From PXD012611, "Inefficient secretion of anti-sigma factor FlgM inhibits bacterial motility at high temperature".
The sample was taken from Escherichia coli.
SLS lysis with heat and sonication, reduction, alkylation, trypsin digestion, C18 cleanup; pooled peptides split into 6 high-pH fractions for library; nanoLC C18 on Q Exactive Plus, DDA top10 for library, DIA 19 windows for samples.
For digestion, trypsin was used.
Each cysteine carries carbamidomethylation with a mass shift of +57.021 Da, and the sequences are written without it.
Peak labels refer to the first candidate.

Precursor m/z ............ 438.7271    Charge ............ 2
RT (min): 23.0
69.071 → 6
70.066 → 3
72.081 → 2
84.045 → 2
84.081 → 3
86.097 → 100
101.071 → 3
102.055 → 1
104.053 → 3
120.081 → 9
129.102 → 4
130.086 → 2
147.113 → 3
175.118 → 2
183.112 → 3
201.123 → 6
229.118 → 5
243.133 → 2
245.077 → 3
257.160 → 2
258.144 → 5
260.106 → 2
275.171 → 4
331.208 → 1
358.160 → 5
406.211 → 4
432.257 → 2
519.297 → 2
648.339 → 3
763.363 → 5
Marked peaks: 84.045 -> immonium E-H2O | 84.081 -> immonium K-NH3 | 86.097 -> immonium L/I | 101.071 -> immonium Q | 102.055 -> immonium E | 104.053 -> immonium M | 129.102 -> y1-H2O | 130.086 -> y1-NH3 | 147.113 -> y1 | 201.123 -> a2 | 229.118 -> b2 | 243.133 -> internal-EL | 245.077 -> internal-DE | 257.160 -> y2-H2O | 258.144 -> y2-NH3 | 260.106 -> internal-MQ | 275.171 -> y2 | 358.160 -> b3 | 406.211 -> y3 | 519.297 -> y4 | 648.339 -> y5 | 763.363 -> y6
Matches:
* IDELMQK	99%
Calculated mass: 875.4423 Da
Matched intensity: 86%
Cleavages seen: 6 of 6
Taxon: Escherichia coli
Observed mass: 875.440 Da
Order not fixed by the main ion series: none